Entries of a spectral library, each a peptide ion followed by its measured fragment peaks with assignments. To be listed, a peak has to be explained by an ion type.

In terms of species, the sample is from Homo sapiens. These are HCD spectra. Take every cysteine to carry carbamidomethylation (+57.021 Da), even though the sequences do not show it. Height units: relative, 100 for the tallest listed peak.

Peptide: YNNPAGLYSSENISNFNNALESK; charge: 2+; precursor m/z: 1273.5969
moz = 129.103 ab = 8 ion = y1-H2O+; moz = 136.076 ab = 22 ion = immonium Y
moz = 147.114 ab = 8 ion = y1+; moz = 169.098 ab = 4 ion = int PA
moz = 212.104 ab = 9 ion = int NP; moz = 216.136 ab = 6 ion = y2-H2O+
moz = 226.120 ab = 11 ion = int PAG; moz = 229.094 ab = 4 ion = int NN
moz = 234.146 ab = 43 ion = y2+; moz = 261.088 ab = 4 ion = b2-NH3+
moz = 278.115 ab = 45 ion = b2+; moz = 283.141 ab = 8 ion = int NPA
moz = 339.204 ab = 17 ion = int PAGL; moz = 340.163 ab = 7 ion = int NPAG
moz = 345.178 ab = 26 ion = y3-H2O+; moz = 363.189 ab = 33 ion = y3+
moz = 375.131 ab = 7 ion = b3-NH3+; moz = 392.157 ab = 30 ion = b3+
moz = 472.189 ab = 8 ion = b4-NH3+; moz = 476.275 ab = 29 ion = y4+
moz = 489.213 ab = 7 ion = b4+; moz = 502.269 ab = 18 ion = int PAGLY
moz = 532.254 ab = 4 ion = a5+; moz = 543.221 ab = 21 ion = b5-NH3+
moz = 547.312 ab = 32 ion = y5+; moz = 560.250 ab = 11 ion = b5+
moz = 589.301 ab = 8 ion = int PAGLYS; moz = 600.239 ab = 17 ion = b6-NH3+
moz = 617.273 ab = 11 ion = b6+; moz = 661.355 ab = 28 ion = y6+
moz = 702.359 ab = 12 ion = a7+; moz = 713.330 ab = 43 ion = b7-NH3+
moz = 730.356 ab = 41 ion = b7+; moz = 775.397 ab = 48 ion = y7+
moz = 865.427 ab = 4 ion = a8+; moz = 876.390 ab = 28 ion = b8-NH3+
moz = 893.418 ab = 28 ion = b8+; moz = 922.467 ab = 40 ion = y8+
moz = 980.453 ab = 8 ion = b9+; moz = 1019.476 ab = 3 ion = y9-NH3+
moz = 1036.510 ab = 29 ion = y9+; moz = 1069.017 ab = 4 ion = y20-H2O++
moz = 1078.023 ab = 65 ion = y20++; moz = 1106.512 ab = 13 ion = y10-NH3+
moz = 1123.542 ab = 100 ion = y10+; moz = 1135.036 ab = 7 ion = y21++
moz = 1178.526 ab = 4 ion = b11-H2O+; moz = 1236.628 ab = 25 ion = y11+
moz = 1264.592 ab = 9 ion = precursor-H2O++; moz = 1350.668 ab = 36 ion = y12+
moz = 1406.631 ab = 8 ion = b13-NH3+; moz = 1423.658 ab = 16 ion = b13+
moz = 1566.743 ab = 39 ion = y14+; moz = 1636.751 ab = 10 ion = y15-NH3+
moz = 1653.786 ab = 77 ion = y15+; moz = 1816.841 ab = 55 ion = y16+
moz = 1929.919 ab = 15 ion = y17+; moz = 1986.954 ab = 27 ion = y18+
moz = 2057.976 ab = 7 ion = y19+; moz = 2155.042 ab = 7 ion = y20+
Match probability: 0.99

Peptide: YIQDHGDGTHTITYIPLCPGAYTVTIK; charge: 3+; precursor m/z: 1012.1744
moz = 110.071 ab = 22 ion = immonium H; moz = 129.102 ab = 8 ion = y1-H2O+
moz = 130.086 ab = 4 ion = y1-NH3+; moz = 133.043 ab = 9 ion = immonium C(cam)
moz = 136.076 ab = 25 ion = immonium Y; moz = 147.113 ab = 9 ion = y1+
moz = 183.149 ab = 25 ion = int IP-CO; moz = 187.144 ab = 6 ion = int TI-CO
moz = 211.144 ab = 23 ion = int IP; moz = 215.139 ab = 6 ion = int TI
moz = 226.118 ab = 8 ion = int PGA; moz = 237.123 ab = 6 ion = int TY-CO
moz = 244.093 ab = 6 ion = int QD; moz = 249.160 ab = 43 ion = a2+
moz = 260.197 ab = 6 ion = y2+; moz = 265.118 ab = 5 ion = int TY
moz = 277.155 ab = 16 ion = b2+; moz = 315.112 ab = 5 ion = int CPG
moz = 361.244 ab = 11 ion = y3+; moz = 371.174 ab = 43 ion = int PLC
moz = 386.150 ab = 5 ion = int CPGA; moz = 389.182 ab = 12 ion = int PGAY
moz = 405.213 ab = 6 ion = b3+; moz = 460.313 ab = 6 ion = y4+
moz = 490.229 ab = 8 ion = int PGAYT; moz = 520.241 ab = 6 ion = b4+
moz = 525.247 ab = 6 ion = int PLCPG; moz = 555.286 ab = 4 ion = y10++
moz = 561.360 ab = 15 ion = y5+; moz = 562.741 ab = 11 ion = b10++
moz = 589.298 ab = 11 ion = int PGAYTV; moz = 596.286 ab = 13 ion = int PLCPGA
moz = 604.260 ab = 17 ion = b11-H2O++; moz = 613.265 ab = 22 ion = b11++
moz = 629.304 ab = 5 ion = a5+; moz = 657.299 ab = 7 ion = b5+
moz = 660.802 ab = 4 ion = b12-H2O++; moz = 661.304 ab = 6 ion = b12-H2O++ isotope
moz = 669.807 ab = 11 ion = b12++; moz = 711.325 ab = 48 ion = b13-H2O++
moz = 720.329 ab = 12 ion = b13++; moz = 724.424 ab = 13 ion = y6+
moz = 792.858 ab = 9 ion = b14-H2O++; moz = 801.863 ab = 9 ion = b14++
moz = 829.347 ab = 12 ion = b7+; moz = 852.482 ab = 6 ion = y8+
moz = 949.535 ab = 72 ion = y9+; moz = 969.406 ab = 8 ion = b9-H2O+
moz = 987.415 ab = 9 ion = b9+; moz = 1106.469 ab = 4 ion = b10-H2O+
moz = 1109.566 ab = 23 ion = y10+; moz = 1124.473 ab = 9 ion = b10+
moz = 1207.510 ab = 4 ion = b11-H2O+; moz = 1222.651 ab = 8 ion = y11+
moz = 1225.524 ab = 7 ion = b11+; moz = 1301.697 ab = 4 ion = y12-H2O+
moz = 1319.702 ab = 100 ion = y12+; moz = 1338.607 ab = 5 ion = b12+
moz = 1421.641 ab = 5 ion = b13-H2O+; moz = 1432.786 ab = 10 ion = y13+
moz = 1584.705 ab = 4 ion = b14-H2O+; moz = 1602.718 ab = 9 ion = b14+
moz = 1715.798 ab = 9 ion = b15+
Match probability: 0.99

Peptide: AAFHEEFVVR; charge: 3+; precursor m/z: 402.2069
moz = 102.055 ab = 7 ion = immonium E; moz = 110.071 ab = 60 ion = immonium H
moz = 112.087 ab = 4 ion = immonium R-NH3; moz = 115.086 ab = 53 ion = a2+
moz = 120.081 ab = 71 ion = immonium F; moz = 143.081 ab = 23 ion = b2+
moz = 158.092 ab = 12 ion = y1-NH3+; moz = 175.118 ab = 62 ion = y1+
moz = 239.113 ab = 5 ion = int HE-CO; moz = 249.098 ab = 7 ion = int HE-H2O
moz = 257.137 ab = 12 ion = int FH-CO; moz = 257.161 ab = 6 ion = y2-NH3+
moz = 267.107 ab = 15 ion = int HE; moz = 274.186 ab = 29 ion = y2+
moz = 285.133 ab = 47 ion = int FH; moz = 356.170 ab = 10 ion = int AFH
moz = 373.255 ab = 28 ion = y3+; moz = 378.139 ab = 2 ion = int HEE-H2O
moz = 396.150 ab = 6 ion = int HEE; moz = 414.175 ab = 8 ion = int FHE
moz = 427.209 ab = 2 ion = b4+; moz = 449.229 ab = 2 ion = y7-H2O++
moz = 458.236 ab = 100 ion = y7++; moz = 485.211 ab = 2 ion = int AFHE
moz = 520.323 ab = 23 ion = y4+; moz = 531.771 ab = 21 ion = y8++
moz = 543.214 ab = 5 ion = int FHEE; moz = 556.245 ab = 5 ion = b5+
moz = 567.289 ab = 15 ion = y9++; moz = 631.352 ab = 4 ion = y5-H2O+
moz = 649.365 ab = 38 ion = y5+; moz = 760.398 ab = 9 ion = y6-H2O+
moz = 761.385 ab = 4 ion = y6-NH3+; moz = 778.406 ab = 88 ion = y6+
moz = 832.355 ab = 4 ion = b7+; moz = 915.465 ab = 11 ion = y7+
Match probability: 0.99

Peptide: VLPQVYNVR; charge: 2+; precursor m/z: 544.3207
moz = 136.077 ab = 5 ion = immonium Y; moz = 175.120 ab = 7 ion = y1+
moz = 185.166 ab = 42 ion = a2+; moz = 198.124 ab = 6 ion = int PQ-CO
moz = 213.161 ab = 8 ion = b2+; moz = 226.120 ab = 54 ion = int PQ
moz = 325.190 ab = 15 ion = int PQV; moz = 388.231 ab = 7 ion = y3+
moz = 429.731 ab = 23 ion = y7-NH3++; moz = 438.243 ab = 100 ion = y7++
moz = 551.295 ab = 35 ion = y4+; moz = 650.366 ab = 96 ion = y5+
moz = 761.396 ab = 19 ion = y6-NH3+; moz = 778.427 ab = 46 ion = y6+
moz = 875.481 ab = 96 ion = y7+
Match probability: 0.99